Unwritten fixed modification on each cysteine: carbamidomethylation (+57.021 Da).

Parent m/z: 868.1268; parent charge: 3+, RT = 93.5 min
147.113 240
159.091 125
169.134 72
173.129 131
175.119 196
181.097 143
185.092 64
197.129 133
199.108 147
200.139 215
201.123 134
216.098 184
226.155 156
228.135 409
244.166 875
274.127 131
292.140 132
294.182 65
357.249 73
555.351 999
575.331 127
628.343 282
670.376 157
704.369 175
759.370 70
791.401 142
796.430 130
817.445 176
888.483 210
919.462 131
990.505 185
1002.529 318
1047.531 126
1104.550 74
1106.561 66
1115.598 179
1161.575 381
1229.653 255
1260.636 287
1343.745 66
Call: GPHLGLESQAGGGVINLNAFDPTLPK
Reliability: secure
Formula: C116H184N32O36 | Precursor error: +1.3 ppm | From protein: Fumarylacetoacetate hydrolase domain containing 2A (FAHD2A, A0A5F5PJB5) | Protein positions: 38-63 | Protein's organism: Equus caballus | Cleavage: one end was not made by the enzyme
Peak labels:
  147.11 y1
  181.10 internal PT-H2O
  199.11 internal PT
  200.14 internal IN-CO
  216.10 internal SQ
  226.16 y2-H2O
  228.14 internal IN
  244.17 y2
  274.13 b3-H2O
  292.14 b3
  357.25 y3
  555.35 y5
  575.33 b6
  670.38 y6
  704.37 b7
  791.40 b8
  817.45 y7
  888.48 y8
  919.46 b9
  990.51 b10
  1002.53 y9
  1047.53 b11
  1104.55 b12
  1115.60 y10
  1161.58 b13
  1229.65 y11
  1260.64 b14

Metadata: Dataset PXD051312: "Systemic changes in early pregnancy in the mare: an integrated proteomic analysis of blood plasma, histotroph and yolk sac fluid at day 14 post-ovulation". The sample was taken from Equus caballus. Enzyme used for proteolysis: trypsin. The fragments were produced by HCD.